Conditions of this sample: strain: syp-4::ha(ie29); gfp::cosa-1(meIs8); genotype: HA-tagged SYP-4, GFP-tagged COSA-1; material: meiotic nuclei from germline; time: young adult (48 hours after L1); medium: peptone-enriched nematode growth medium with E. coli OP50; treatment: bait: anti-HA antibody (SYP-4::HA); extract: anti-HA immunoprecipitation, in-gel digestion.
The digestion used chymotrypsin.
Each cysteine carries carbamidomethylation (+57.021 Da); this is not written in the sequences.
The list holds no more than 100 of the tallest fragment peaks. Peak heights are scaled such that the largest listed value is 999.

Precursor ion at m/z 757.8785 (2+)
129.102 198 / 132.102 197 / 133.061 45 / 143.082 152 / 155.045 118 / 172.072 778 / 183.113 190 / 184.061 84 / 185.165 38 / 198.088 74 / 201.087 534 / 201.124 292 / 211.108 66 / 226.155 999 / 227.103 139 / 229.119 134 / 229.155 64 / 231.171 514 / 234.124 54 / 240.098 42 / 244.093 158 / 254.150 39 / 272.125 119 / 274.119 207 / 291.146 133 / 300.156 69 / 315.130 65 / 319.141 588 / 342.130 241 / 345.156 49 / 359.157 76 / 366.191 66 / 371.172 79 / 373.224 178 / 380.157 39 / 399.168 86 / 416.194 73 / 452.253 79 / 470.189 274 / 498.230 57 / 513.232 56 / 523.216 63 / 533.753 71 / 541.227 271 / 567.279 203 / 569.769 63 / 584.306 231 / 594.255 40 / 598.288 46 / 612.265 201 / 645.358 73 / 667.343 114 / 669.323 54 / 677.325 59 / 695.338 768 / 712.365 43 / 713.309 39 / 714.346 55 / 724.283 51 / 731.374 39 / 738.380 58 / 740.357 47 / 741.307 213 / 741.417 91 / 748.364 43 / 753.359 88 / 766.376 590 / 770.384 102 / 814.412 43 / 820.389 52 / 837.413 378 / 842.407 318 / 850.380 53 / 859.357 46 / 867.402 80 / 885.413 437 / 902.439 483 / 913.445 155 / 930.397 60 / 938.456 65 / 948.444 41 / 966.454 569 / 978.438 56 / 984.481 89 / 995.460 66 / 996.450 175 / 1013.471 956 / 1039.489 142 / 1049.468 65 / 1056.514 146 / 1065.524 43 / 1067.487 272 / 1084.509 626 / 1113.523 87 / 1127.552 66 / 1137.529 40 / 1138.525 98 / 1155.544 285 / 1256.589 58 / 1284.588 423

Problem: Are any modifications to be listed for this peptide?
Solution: No modifications to list.

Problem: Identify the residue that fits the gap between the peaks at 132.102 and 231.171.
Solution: The gap comes to 99.069. The residue that fits is valine (V), residue mass 99.068.

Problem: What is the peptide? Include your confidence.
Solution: GNFPKPEDQAAEVL (confidence 99%)

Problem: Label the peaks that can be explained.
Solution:
132.102	y1
155.045	b2-NH3
172.072	b2
231.171	y2
272.125	internal AAE
291.146	a3
300.156	internal AEV
315.130	internal DQA
319.141	b3
342.130	internal PED
373.224	internal FPK
399.168	b4-NH3
416.194	b4
452.253	internal PKPE
470.189	internal PEDQ
498.230	b9-H2O²⁺
533.753	b10-H2O²⁺
541.227	internal PEDQA
567.279	internal PKPED
569.769	b11-NH3²⁺
612.265	internal PEDQAA
695.338	internal PKPEDQ
753.359	b7-NH3
770.384	b7
867.402	b8-H2O
885.413	b8
995.460	b9-H2O
996.450	b9-NH3
1013.471	b9
1056.514	a10
1067.487	b10-NH3
1084.509	b10
1127.552	a11
1137.529	b11-H2O
1138.525	b11-NH3
1155.544	b11
1256.589	a12
1284.588	b12

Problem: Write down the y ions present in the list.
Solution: y1 and y2.